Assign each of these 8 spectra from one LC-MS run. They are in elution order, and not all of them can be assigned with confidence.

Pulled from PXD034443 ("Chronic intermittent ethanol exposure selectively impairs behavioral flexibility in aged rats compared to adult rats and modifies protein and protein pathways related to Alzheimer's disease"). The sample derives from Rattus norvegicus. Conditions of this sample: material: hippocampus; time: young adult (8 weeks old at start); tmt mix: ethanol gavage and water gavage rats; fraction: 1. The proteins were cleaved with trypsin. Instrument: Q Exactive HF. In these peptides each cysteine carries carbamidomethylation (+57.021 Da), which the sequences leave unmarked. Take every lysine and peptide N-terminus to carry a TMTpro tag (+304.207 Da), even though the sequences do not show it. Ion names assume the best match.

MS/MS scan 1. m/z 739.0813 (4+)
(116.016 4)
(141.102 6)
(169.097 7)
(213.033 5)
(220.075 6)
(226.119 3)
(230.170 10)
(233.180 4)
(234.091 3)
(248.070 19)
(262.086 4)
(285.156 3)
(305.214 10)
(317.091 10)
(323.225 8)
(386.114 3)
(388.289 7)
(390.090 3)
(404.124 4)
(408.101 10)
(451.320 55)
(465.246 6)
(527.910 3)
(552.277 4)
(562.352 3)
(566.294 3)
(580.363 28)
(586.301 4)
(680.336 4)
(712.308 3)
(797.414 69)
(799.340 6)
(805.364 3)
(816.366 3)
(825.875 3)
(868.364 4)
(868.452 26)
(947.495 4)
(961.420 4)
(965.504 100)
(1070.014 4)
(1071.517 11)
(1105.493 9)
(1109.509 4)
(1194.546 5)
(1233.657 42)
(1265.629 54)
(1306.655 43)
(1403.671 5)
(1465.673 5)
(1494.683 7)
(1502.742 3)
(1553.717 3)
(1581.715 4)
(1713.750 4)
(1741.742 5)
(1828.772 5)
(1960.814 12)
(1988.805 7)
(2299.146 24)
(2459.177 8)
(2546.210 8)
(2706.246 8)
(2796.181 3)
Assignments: no ion series assigned
Peptide matches: no confident match

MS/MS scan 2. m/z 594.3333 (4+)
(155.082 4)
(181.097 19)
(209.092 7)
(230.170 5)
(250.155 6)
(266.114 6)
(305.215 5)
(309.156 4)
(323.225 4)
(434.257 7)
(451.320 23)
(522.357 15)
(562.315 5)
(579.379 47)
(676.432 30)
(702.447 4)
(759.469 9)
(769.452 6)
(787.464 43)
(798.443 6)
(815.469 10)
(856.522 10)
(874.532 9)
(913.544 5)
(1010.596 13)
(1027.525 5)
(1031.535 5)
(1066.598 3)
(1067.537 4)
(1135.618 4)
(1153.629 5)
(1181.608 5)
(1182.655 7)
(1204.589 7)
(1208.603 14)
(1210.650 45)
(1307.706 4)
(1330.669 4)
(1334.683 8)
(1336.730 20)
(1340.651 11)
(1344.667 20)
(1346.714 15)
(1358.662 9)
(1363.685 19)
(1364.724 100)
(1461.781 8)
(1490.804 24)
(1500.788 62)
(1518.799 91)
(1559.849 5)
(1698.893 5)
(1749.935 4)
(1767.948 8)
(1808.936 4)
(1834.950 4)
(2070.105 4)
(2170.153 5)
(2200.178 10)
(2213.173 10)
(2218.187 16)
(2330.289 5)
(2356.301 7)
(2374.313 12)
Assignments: {"y1 +K": 451.320, "y2 +Q": 579.379, "y3 +P": 676.432, "y5 +PT": 874.532, "b12": 1500.788, "b14 +PT": 1698.893, "y4-H2O": 759.469, "y5-H2O": 856.522, "precursor": 2374.313, "tag ion": 305.215}
Peptide matches:
1) SNTADVPATEIPPTPQK (confidence 65%)
2) anything else (confidence 35%)

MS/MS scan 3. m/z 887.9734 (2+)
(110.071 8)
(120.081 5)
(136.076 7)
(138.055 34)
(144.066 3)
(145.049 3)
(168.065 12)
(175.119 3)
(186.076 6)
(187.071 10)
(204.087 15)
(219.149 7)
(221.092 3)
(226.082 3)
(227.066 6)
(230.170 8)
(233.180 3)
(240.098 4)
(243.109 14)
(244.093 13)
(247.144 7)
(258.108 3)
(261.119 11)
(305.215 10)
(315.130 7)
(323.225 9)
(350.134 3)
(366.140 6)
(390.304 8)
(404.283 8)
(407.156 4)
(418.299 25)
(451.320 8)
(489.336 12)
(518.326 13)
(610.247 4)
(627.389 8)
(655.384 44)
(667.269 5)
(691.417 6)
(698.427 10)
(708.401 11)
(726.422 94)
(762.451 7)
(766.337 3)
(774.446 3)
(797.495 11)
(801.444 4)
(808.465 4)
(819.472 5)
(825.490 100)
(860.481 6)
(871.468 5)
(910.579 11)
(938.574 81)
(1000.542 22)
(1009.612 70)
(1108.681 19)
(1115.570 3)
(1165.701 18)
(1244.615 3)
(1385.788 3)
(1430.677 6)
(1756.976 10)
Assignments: no ion series assigned
Peptide matches: no peptide assigned

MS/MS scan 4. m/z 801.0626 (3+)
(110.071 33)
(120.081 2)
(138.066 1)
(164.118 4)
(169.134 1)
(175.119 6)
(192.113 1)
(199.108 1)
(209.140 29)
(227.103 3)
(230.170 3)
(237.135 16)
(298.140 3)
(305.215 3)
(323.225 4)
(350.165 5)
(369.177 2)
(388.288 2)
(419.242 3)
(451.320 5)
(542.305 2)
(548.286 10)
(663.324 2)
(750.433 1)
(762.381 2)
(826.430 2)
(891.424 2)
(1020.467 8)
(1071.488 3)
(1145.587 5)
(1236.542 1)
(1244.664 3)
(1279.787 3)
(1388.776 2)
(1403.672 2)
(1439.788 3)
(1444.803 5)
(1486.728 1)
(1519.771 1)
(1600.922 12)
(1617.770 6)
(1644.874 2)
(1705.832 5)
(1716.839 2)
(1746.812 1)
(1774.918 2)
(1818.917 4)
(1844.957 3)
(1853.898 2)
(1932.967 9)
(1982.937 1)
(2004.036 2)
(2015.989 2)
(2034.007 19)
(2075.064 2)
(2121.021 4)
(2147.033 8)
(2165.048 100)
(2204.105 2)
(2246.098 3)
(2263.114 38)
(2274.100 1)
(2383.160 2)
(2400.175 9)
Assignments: no ion series assigned
Peptide matches: none found

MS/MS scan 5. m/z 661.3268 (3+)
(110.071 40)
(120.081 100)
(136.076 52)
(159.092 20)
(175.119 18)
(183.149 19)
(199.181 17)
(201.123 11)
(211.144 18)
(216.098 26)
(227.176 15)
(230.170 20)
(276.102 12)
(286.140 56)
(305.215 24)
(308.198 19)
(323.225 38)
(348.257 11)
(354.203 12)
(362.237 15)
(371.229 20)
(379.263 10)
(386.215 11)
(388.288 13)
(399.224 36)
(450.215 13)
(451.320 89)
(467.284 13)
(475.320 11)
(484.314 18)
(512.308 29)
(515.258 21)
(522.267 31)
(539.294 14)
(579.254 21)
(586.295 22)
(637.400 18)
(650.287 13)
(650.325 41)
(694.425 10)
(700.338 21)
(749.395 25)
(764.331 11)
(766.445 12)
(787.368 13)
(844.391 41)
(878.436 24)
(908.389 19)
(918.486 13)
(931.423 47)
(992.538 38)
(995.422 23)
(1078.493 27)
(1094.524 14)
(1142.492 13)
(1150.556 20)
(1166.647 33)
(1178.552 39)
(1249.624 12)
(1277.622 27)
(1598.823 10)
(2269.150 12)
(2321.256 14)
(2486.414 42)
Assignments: no ion series assigned
Peptide matches: no reliable match

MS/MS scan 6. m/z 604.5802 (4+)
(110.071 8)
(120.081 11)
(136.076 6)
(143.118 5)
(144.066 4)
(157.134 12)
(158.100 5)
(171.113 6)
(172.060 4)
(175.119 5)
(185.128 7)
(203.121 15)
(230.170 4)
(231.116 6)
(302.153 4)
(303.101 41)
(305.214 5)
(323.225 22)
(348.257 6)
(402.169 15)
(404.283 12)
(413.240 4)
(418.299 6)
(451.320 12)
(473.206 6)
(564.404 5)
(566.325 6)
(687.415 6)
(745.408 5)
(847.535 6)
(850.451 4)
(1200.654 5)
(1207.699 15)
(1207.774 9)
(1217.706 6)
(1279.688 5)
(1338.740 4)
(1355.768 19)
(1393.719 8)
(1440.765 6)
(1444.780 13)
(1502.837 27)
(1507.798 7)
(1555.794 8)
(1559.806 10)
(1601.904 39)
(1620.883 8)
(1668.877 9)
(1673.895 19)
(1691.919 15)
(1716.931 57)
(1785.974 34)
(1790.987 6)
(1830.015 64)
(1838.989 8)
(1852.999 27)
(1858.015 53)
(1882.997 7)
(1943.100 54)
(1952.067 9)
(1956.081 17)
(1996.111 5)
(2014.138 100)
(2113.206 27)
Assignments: no ion series assigned
Peptide matches: none found

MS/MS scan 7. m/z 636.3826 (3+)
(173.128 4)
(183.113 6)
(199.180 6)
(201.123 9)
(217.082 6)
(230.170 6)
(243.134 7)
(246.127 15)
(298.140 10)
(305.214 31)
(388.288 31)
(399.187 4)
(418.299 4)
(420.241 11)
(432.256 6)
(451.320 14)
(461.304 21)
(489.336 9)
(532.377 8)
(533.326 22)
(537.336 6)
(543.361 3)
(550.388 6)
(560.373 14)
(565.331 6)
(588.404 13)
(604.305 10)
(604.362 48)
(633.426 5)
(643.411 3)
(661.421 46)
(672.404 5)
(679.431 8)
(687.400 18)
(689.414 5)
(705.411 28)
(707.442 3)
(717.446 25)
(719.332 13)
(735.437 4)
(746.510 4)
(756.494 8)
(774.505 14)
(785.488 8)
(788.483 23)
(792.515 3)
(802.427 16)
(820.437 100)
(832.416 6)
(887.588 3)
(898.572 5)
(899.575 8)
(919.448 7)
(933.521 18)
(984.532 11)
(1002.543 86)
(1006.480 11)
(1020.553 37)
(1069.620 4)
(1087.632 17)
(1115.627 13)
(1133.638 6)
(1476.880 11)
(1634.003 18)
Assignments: no ion series assigned
Peptide matches: not identified
Part of the spectrum fits: LAVEALSSLDGDLSGR, 3+, precursor 636.35. Ions: y4 432.256, b2 489.336, b3 588.404, y6 604.305, b4 717.446, y7 719.332, b5 788.483, y8 832.416, y9 919.448, y10 1006.480

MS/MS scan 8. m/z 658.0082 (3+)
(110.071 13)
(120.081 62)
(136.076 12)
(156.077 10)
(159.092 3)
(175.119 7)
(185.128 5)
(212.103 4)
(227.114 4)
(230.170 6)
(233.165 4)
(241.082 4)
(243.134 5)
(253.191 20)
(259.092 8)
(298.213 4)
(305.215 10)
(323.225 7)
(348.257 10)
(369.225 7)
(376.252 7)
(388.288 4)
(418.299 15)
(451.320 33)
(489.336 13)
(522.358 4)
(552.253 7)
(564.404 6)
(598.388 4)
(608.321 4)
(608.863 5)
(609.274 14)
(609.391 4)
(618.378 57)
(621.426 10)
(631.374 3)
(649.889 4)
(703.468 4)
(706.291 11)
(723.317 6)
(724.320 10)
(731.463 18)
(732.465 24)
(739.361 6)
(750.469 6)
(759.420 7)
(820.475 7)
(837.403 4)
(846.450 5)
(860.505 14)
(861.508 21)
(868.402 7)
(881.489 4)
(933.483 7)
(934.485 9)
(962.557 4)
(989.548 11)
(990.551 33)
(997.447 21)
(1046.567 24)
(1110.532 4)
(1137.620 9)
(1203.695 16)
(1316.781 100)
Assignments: no ion series assigned
Peptide matches: unidentified